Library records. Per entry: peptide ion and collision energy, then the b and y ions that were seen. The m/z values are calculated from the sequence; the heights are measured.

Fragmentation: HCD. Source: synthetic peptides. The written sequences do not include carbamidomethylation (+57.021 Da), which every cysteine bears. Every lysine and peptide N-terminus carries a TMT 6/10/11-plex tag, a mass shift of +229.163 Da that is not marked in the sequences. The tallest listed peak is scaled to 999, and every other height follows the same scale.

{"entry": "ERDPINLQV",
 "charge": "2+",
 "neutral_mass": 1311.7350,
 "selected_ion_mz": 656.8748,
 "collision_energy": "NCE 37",
 "ions": [[118.086,30,"y1"],[246.145,120,"y2"],[359.213,60,"b1"],[364.200,40,"b4++"],[420.742,120,"b5++"],[477.764,999,"b6++"],[515.314,120,"b2"],[534.306,370,"b7++"],[586.356,10,"y5"],[598.335,529,"b8++"],[630.341,370,"b3"],[683.409,50,"y6"],[727.394,10,"b4"],[840.478,70,"b5"],[954.521,320,"b6"],[1067.605,110,"b7"]]}

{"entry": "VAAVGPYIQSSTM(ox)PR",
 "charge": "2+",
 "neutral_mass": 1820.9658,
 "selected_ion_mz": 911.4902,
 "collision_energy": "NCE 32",
 "ions": [[175.119,40,"y1"],[272.172,120,"y2"],[329.239,729,"b1"],[400.276,609,"b2"],[419.207,20,"y3"],[471.313,999,"b3"],[520.255,20,"y4"],[570.381,929,"b4"],[598.292,10,"y10++"],[607.287,20,"y5"],[626.803,10,"y11++"],[627.403,430,"b5"],[694.319,40,"y6"],[724.456,10,"b6"],[822.377,70,"y7"],[887.519,160,"b7"],[935.461,40,"y8"],[1000.603,170,"b8"],[1098.525,20,"y9"],[1128.661,100,"b9"],[1195.578,150,"y10"],[1215.693,50,"b10"],[1252.599,370,"y11"],[1302.725,30,"b11"],[1351.667,120,"y12"],[1403.773,40,"b12"],[1422.705,100,"y13"],[1493.742,180,"y14"],[1550.809,20,"b13"]]}

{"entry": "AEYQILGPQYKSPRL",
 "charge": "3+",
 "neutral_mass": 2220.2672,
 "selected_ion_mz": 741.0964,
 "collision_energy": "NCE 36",
 "ions": [[301.207,263,"b1"],[385.256,158,"y3"],[415.276,26,"y5++"],[430.250,552,"b2"],[472.288,131,"y4"],[496.808,39,"y6++"],[593.313,368,"b3"],[609.364,223,"y8++"],[637.875,342,"y9++"],[694.417,197,"y10++"],[721.372,999,"b4"],[750.959,79,"y11++"],[814.988,66,"y12++"],[829.546,39,"y5"],[834.456,434,"b5"],[875.501,53,"b11++"],[896.520,105,"y13++"],[919.017,26,"b12++"],[947.540,197,"b6"],[961.041,66,"y14++"],[967.543,26,"b13++"],[992.609,53,"y6"],[1004.561,131,"b7"],[1101.614,13,"b8"],[1120.668,53,"y7"],[1217.720,118,"y8"],[1229.673,26,"b9"],[1274.742,302,"y9"],[1387.826,118,"y10"],[1500.910,39,"y11"]]}

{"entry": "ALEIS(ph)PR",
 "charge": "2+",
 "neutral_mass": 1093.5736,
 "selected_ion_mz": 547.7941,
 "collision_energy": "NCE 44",
 "ions": [[175.119,999,"y1"],[272.172,589,"y2"],[301.207,460,"b1"],[414.291,310,"b2"],[543.334,559,"b3"],[656.418,80,"b4"],[794.381,30,"y6"],[920.469,30,"b6"]]}

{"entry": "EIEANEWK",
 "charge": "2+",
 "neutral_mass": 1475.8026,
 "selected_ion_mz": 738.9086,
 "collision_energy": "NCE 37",
 "ions": [[359.213,999,"b1"],[376.276,569,"y1"],[472.297,390,"b2"],[562.355,599,"y2"],[601.339,659,"b3"],[672.377,320,"b4"],[691.398,190,"y3"],[786.419,400,"b5"],[805.441,260,"y4"],[876.478,340,"y5"],[915.462,579,"b6"],[1005.520,290,"y6"],[1101.541,150,"b7"],[1118.604,260,"y7"]]}

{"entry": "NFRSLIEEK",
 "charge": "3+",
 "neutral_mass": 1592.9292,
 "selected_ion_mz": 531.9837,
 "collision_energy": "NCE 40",
 "ions": [[324.195,379,"b3++"],[344.213,278,"b1"],[367.711,177,"b4++"],[376.276,594,"y1"],[424.253,152,"b5++"],[480.795,101,"b6++"],[491.282,253,"b2"],[505.318,658,"y2"],[545.316,266,"b7++"],[552.335,38,"y7++"],[609.838,164,"b8++"],[625.869,89,"y8++"],[634.361,999,"y3"],[647.383,38,"b3"],[734.415,51,"b4"],[747.445,455,"y4"],[847.499,63,"b5"],[860.529,126,"y5"],[947.561,202,"y6"],[960.583,51,"b6"],[1089.625,89,"b7"],[1218.668,76,"b8"]]}

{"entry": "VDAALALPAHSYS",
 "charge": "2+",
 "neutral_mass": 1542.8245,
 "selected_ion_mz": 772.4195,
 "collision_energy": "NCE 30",
 "ions": [[329.239,100,"b1"],[356.145,10,"y3"],[444.266,220,"b2"],[493.204,440,"y4"],[515.303,90,"b3"],[564.241,40,"y5"],[586.340,250,"b4"],[594.851,649,"b10++"],[638.367,859,"b11++"],[661.294,559,"y6"],[699.424,350,"b5"],[719.898,130,"b12++"],[770.461,939,"b6"],[774.378,60,"y7"],[845.415,20,"y8"],[883.545,999,"b7"],[980.598,40,"b8"],[1051.635,310,"b9"],[1100.573,10,"y11"]]}

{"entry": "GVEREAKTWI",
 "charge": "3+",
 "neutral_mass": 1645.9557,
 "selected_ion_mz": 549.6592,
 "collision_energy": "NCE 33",
 "ions": [[132.102,203,"y1"],[287.192,62,"b1"],[318.181,250,"y2"],[336.206,765,"b4++"],[386.260,312,"b2"],[400.727,390,"b5++"],[419.229,109,"y3"],[515.303,734,"b3"],[566.837,999,"y7++"],[631.359,62,"y8++"],[680.893,234,"y9++"],[758.438,125,"b9++"],[847.524,187,"y5"],[976.567,156,"y6"]]}